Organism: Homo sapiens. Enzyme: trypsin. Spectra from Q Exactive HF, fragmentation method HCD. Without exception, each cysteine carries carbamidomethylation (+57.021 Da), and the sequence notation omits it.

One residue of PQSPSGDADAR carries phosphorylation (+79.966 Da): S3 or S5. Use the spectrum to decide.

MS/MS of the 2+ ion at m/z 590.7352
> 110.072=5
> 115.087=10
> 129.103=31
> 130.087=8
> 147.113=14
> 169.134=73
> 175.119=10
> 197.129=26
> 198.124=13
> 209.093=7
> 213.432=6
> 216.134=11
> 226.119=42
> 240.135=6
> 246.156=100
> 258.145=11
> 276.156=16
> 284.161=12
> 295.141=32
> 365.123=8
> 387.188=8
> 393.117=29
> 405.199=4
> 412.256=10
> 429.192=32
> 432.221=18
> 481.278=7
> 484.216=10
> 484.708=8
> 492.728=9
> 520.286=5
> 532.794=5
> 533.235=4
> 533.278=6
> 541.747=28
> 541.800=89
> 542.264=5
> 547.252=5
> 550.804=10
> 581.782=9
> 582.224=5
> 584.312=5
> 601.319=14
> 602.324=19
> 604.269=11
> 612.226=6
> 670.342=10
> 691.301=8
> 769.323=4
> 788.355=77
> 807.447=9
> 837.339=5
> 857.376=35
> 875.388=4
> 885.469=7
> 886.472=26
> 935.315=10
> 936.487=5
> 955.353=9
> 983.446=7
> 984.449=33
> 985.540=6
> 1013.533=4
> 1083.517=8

Answer: S3 (PQS(ph)PSGDADAR). The site that agrees with b3 at 393.117, y7 at 691.301 and y8 at 788.355 is S3 and not S5.

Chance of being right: 0.99
Marked peaks:
246.156 y2
788.355 y8
226.119 b2
857.376 y9-H3PO4
429.192 y9-H3PO4++
295.141 b3-H3PO4
393.117 b3
541.747 prec-H3PO4++
432.221 y4
198.124 a2
604.269 y6
935.315 b9
175.119 y1
955.353 y9
365.123 a3
691.301 y7
209.093 b2-NH3
837.339 b9-H3PO4
547.252 y5
582.224 prec-NH3++